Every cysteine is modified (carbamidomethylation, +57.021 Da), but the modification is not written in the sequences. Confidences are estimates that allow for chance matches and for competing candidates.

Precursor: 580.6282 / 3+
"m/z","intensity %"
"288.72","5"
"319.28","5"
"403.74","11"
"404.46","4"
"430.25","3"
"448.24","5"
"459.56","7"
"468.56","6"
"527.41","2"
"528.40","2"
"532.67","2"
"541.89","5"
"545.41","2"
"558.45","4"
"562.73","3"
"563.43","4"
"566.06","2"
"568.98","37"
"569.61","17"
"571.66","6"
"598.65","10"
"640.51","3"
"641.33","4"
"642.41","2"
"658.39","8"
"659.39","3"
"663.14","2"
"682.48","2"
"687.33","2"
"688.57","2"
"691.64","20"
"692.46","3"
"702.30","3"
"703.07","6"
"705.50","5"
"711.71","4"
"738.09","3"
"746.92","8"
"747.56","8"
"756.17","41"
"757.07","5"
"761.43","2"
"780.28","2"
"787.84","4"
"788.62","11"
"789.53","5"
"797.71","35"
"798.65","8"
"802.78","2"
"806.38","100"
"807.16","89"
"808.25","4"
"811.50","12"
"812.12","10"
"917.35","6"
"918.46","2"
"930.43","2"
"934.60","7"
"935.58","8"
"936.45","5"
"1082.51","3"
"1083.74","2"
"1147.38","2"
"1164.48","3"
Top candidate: KTEGELFETEKEATK
Match probability: 99%
Runners-up: none
PTMs: none
Elemental formula: C75H122N18O29
Calculated monoisotopic mass: 1738.8625 Da
Matched intensity: 48%
Backbone bonds with an ion: 12 of 14
Order not fixed by the main ion series: K1-T2, A13-T14
Explained peaks: y3 at 319.28, y4 at 448.24, y6 at 705.50, y8 at 935.58, y9 at 1082.51, y9^2+ at 541.89, y10^2+ at 598.65, y11^2+ at 663.14, y12^2+ at 691.64, y13^2+ at 756.17, b5 at 545.41, b6 at 658.39, b8 at 934.60, b10 at 1164.48, b12^2+ at 711.71, b14^2+ at 797.71, y4-H2O at 430.25, y5-H2O at 558.45, b5-H2O at 527.41, b13^2+ or y13-H2O^2+ at 746.92, y7 or y14^2+ at 806.38, b6 isotope at 659.39, y8 isotope at 936.45

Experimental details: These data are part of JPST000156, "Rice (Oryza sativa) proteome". The sample is from Oryza sativa. Digested with trypsin. Source instrument: LTQ Orbitrap. Expect fragment mass errors of up to 0.5 m/z.